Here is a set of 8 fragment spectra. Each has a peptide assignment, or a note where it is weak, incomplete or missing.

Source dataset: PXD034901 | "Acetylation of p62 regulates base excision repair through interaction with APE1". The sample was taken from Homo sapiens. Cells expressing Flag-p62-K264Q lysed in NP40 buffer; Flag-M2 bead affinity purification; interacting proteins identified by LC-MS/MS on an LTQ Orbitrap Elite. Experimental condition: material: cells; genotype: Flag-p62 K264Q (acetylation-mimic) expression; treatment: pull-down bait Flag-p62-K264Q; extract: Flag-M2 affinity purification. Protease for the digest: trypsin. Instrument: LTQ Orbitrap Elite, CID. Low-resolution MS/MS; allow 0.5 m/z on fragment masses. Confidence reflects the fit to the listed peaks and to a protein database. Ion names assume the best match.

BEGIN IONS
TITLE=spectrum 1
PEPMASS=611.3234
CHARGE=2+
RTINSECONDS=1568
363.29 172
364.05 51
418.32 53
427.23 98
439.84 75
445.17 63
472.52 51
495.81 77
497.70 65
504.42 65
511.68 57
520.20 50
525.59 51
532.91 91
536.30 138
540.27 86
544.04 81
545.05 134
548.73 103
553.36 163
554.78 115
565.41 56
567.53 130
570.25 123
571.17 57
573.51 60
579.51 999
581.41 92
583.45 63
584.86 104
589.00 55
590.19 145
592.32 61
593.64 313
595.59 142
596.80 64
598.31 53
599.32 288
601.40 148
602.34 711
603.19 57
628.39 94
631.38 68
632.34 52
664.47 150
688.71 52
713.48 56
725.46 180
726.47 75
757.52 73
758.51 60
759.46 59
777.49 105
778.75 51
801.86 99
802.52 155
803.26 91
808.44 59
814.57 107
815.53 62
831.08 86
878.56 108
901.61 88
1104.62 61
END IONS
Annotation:
536.30 → y4
664.47 → y5
777.49 → y6
878.56 → y7
439.84 → y7^2+
504.42 → y8^2+
445.17 → b4
427.23 → b4-H2O
540.27 → b5-H2O
602.34 → precursor-H2O^2+
Match: (+27.99)-SVETLKEM(+15.99)IK - likely or S(+27.99)VETLKEM(+15.99)IK - unlikely
Protein's organism: Homo sapiens

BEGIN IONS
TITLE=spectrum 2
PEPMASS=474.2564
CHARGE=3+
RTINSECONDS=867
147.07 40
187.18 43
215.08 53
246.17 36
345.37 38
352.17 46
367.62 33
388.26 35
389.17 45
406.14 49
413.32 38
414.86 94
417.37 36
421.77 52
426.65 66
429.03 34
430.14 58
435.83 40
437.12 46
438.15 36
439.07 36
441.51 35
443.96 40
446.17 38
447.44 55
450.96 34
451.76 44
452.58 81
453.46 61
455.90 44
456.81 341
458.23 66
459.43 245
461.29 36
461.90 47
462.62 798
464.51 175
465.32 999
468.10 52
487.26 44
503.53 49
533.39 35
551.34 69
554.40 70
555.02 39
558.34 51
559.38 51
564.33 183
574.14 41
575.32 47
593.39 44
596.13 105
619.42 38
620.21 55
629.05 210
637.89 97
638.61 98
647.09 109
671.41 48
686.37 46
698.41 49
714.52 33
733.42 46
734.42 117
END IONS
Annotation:
147.07 → y1
388.26 → y3
551.34 → y4
714.52 → y5
414.86 → y6^2+
564.33 → y9^2+
352.17 → b3
465.32 → b4
593.39 → b5
637.89 → b10^2+
Match: (+27.99)-HEGLKNYYLKK - probable

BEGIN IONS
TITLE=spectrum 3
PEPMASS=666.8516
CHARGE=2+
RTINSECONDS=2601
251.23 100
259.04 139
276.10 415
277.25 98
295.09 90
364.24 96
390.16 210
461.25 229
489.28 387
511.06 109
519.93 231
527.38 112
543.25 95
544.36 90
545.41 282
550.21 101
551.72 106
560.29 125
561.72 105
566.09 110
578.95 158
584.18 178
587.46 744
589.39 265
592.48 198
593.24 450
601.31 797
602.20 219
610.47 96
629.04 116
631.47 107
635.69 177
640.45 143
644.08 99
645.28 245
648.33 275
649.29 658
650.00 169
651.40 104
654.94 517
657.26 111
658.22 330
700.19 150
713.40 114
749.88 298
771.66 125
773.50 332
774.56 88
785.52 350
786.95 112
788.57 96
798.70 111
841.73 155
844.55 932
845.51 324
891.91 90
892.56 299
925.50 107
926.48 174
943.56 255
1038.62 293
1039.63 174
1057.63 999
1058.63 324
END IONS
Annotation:
295.09 → y2
545.41 → y4
773.50 → y6
844.55 → y7
943.56 → y8
1057.63 → y9
593.24 → y10^2+
276.10 → b2
390.16 → b3
489.28 → b4
560.29 → b5
788.57 → b7
925.50 → b8
1038.62 → b9
601.31 → b10^2+
527.38 → y4-H2O
461.25 → a4
658.22 → precursor-H2O^2+
774.56 → y6 isotope
845.51 → y7 isotope
1058.63 → y9 isotope
Match: FQNVADLHLYL - confident
Protein's organism: Homo sapiens

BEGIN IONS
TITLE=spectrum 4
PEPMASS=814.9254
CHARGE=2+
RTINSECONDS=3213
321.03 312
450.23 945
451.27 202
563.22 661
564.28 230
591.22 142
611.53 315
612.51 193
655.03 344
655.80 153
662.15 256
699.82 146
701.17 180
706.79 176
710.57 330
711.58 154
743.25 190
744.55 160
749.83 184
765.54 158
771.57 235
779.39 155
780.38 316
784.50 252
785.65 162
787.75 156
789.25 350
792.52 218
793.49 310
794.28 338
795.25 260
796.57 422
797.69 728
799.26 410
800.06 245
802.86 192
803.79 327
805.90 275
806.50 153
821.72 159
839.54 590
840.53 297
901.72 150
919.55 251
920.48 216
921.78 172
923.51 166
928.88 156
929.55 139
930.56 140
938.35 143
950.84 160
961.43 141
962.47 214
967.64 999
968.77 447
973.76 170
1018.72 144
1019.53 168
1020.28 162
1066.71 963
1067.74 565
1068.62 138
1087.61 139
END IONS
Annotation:
611.53 → y5
710.57 → y6
839.54 → y7
967.64 → y8
1066.71 → y9
655.03 → y11^2+
321.03 → b2
450.23 → b3
563.22 → b4
919.55 → b7
1018.72 → b8
1087.61 → b9-H2O
805.90 → precursor-H2O^2+
451.27 → b3 isotope
564.28 → b4 isotope
711.58 → y6 isotope
840.53 → y7 isotope
968.77 → y8 isotope
1067.74 → y9 isotope
Match: (+27.99)-YEEIVKEVSTYIK - probable

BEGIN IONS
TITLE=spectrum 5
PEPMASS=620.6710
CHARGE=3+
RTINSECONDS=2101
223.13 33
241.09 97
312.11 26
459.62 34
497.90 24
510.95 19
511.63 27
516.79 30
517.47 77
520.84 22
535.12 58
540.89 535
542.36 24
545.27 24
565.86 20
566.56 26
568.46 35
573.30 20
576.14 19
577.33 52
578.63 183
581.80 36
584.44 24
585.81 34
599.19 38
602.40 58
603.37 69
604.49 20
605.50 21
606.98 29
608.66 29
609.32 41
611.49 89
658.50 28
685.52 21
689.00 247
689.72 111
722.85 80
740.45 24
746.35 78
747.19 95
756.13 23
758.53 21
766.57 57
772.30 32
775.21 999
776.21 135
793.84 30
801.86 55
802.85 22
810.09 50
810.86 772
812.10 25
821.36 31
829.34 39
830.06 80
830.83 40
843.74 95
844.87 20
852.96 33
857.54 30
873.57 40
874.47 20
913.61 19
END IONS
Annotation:
573.30 → y4
689.00 → y11^2+
746.35 → y12^2+
775.21 → y13^2+
810.86 → y14^2+
540.89 → y14^3+
578.63 → y15^3+
241.09 → b2
312.11 → b3
873.57 → b8
843.74 → b15^2+
Match: (+27.99)-VLAGDKNFITAEELRR - probable
Protein's organism: Homo sapiens

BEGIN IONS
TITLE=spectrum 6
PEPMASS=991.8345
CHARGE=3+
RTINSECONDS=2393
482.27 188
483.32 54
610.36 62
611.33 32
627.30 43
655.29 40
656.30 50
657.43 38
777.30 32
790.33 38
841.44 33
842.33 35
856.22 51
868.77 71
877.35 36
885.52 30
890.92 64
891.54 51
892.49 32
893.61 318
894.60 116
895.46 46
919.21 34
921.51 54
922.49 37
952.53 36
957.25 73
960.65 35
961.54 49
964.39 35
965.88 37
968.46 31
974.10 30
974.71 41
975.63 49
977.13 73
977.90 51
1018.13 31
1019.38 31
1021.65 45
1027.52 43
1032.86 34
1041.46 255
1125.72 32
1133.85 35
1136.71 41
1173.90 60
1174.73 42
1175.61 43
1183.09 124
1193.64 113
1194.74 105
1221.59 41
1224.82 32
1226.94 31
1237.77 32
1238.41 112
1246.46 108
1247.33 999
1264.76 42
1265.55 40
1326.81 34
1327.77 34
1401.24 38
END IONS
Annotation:
482.27 → y4
610.36 → y5
893.61 → y8
1021.65 → y9
1136.71 → y10
1193.64 → y11
1264.76 → y12
655.29 → b6
890.92 → b17^2+
977.13 → b19^2+
1041.46 → b20^2+
1246.46 → b24^2+
1175.61 → y11-H2O
1238.41 → b24-NH3^2+
483.32 → y4 isotope
611.33 → y5 isotope
894.60 → y8 isotope
1194.74 → y11 isotope
Match: (+27.99)-FGGEHVPNSPFQVTALAGDQPSVQPPLR - unlikely or FGGEHVPNS(+27.99)PFQVTALAGDQPSVQPPLR - unlikely or FGGEHVPNSPFQVT(+27.99)ALAGDQPSVQPPLR - unlikely

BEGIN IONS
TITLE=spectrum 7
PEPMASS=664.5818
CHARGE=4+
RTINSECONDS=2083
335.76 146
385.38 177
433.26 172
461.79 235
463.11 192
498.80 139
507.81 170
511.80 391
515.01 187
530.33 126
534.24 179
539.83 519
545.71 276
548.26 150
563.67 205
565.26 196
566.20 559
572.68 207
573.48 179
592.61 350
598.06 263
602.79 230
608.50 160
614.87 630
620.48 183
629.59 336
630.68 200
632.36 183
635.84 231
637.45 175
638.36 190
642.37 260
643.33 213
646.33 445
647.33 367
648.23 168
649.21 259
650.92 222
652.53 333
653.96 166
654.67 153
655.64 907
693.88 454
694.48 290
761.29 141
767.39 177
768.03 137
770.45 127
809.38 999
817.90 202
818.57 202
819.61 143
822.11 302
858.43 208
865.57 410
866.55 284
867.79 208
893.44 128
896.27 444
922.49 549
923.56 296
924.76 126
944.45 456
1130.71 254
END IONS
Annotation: nothing assigned
Match: unidentified

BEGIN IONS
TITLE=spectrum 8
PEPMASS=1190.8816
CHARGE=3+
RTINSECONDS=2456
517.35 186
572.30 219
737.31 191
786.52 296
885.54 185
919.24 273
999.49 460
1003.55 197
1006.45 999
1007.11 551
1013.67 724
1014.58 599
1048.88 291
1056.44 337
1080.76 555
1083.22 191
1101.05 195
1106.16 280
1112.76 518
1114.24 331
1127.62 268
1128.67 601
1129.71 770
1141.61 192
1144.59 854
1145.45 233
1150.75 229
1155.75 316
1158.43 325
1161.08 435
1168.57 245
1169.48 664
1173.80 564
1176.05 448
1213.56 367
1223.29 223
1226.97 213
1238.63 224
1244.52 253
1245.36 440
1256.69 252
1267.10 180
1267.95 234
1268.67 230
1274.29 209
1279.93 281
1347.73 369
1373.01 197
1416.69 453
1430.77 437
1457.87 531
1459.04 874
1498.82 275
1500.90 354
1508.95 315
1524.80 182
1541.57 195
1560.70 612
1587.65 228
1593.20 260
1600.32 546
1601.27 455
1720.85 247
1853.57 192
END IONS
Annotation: nothing assigned
Match: not identified